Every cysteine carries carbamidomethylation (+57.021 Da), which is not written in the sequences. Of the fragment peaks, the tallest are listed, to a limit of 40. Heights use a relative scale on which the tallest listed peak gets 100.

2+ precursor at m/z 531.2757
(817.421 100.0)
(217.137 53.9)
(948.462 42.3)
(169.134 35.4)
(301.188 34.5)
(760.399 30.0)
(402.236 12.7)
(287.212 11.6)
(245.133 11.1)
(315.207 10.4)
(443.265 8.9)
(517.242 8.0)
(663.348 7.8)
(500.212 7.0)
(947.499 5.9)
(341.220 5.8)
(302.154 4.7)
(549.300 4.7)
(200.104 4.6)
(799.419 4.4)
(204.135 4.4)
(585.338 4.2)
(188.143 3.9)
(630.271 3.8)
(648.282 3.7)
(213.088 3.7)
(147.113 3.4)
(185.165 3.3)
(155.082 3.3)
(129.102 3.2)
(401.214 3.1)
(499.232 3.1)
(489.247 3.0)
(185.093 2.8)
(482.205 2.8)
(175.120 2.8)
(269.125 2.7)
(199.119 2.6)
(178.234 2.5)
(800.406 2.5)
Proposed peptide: IMGPNFTPGK
Match probability: 0.99
Other possibilities: none found
Elemental formula: C48H76N12O13S
Calculated monoisotopic mass: 1060.5376 Da
Matched intensity: 69%
Bond coverage: 9 of 9
Stretches of unproven order: none
What each peak is: y8 817.421 | a2 217.137 | y9 948.462 | y3 301.188 | y7 760.399 | y4 402.236 | b2 245.133 | y6 663.348 | b3 302.154 | y5 549.300 | y8-H2O 799.419 | y2 204.135 | y1 147.113 | GP internal 155.082 | y1-H2O 129.102 | GPN internal 269.125

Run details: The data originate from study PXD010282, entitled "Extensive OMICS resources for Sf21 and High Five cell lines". The study's record names Spodoptera frugiperda and Trichoplusia ni. Experimental condition: strain: High Five; material: cells; extract: tryptic peptides, high pH reversed-phase prefractionated; method: MaxQuant Andromeda peak list, HCD FTMS. Digest: trypsin. Fragment m/z values are singly charged equivalents where a charge could be assigned, and as recorded otherwise.